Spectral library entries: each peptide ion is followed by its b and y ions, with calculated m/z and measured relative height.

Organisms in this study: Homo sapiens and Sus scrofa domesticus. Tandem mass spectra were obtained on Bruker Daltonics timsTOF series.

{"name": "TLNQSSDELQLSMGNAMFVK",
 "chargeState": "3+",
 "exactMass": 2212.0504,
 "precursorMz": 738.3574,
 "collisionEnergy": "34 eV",
 "mz": [457.241,746.332,766.392,875.374,897.432,984.464,988.458,1097.548],
 "intensity": [64.7,79.4,100.0,48.5,38.2,83.9,64.7,67.7],
 "ion": ["b4","b7","y7","b8","y8","y9","b9","y10"]}

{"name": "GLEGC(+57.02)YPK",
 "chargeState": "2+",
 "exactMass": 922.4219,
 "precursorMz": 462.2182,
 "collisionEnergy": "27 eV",
 "mz": [244.166,407.229,517.208,567.260,624.281,753.324],
 "intensity": [50.6,28.0,37.6,33.9,63.2,100.0],
 "ion": ["y2","y3","b5","y4","y5","y6"]}

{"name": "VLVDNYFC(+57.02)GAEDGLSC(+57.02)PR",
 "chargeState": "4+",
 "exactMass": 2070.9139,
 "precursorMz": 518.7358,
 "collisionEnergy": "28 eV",
 "mz": [272.172,432.202,519.234,541.298,632.318,689.340,704.361,804.367,851.430,880.854,933.409,1383.589],
 "intensity": [76.1,53.4,79.5,10.2,54.5,39.8,81.8,100.0,79.5,10.2,10.2,10.2],
 "ion": ["y2","y3","y4","b5","y5","y6","b6","y7","b7","y15^2","y8","b12"]}

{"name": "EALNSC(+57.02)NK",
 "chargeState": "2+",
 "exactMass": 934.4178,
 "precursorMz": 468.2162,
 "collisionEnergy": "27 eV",
 "mz": [261.156,421.186,508.218,622.261,735.345],
 "intensity": [61.1,62.2,72.2,100.0,81.1],
 "ion": ["y2","y3","y4","y5","y6"]}

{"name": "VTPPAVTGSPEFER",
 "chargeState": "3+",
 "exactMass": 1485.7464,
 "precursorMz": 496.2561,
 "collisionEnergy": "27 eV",
 "mz": [339.166,382.682,451.230,466.266,565.334,580.273,595.296,643.822,677.325,764.357,821.379,922.427,1021.495,1092.532],
 "intensity": [93.1,76.2,66.4,100.0,35.6,62.4,81.2,99.0,26.7,52.5,67.3,79.2,86.1,43.6],
 "ion": ["y5^2","y6^2","y3","b5","b6","y4","y11^2","y12^2","y5","y6","y7","y8","y9","y10"]}

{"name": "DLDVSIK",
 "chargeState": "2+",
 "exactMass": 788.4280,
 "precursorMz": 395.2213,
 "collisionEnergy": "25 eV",
 "mz": [260.197,344.145,347.229,443.214,446.297,561.324,674.408],
 "intensity": [40.9,55.5,57.3,98.2,55.5,100.0,62.7],
 "ion": ["y2","b3","y3","b4","y4","y5","y6"]}

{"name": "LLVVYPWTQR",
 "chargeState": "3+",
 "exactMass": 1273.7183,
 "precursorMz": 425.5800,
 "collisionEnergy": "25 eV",
 "mz": [227.175,303.178,326.244,344.182,404.225,425.312,425.714,588.376,590.305,685.428,687.357,850.421,871.508,949.489],
 "intensity": [31.0,27.9,20.9,21.4,45.8,15.5,24.7,15.1,36.4,5.4,100.0,13.3,12.4,7.0],
 "ion": ["b2","y2","b3","y5^2","y3","b4","y6^2","b5","y4","b6","y5","y6","b7","y7"]}

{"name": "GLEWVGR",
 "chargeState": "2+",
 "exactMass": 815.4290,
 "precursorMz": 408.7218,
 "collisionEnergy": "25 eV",
 "mz": [232.140,300.155,331.209,517.288,646.331],
 "intensity": [12.2,20.4,47.4,90.5,100.0],
 "ion": ["y2","b3","y3","y4","y5"]}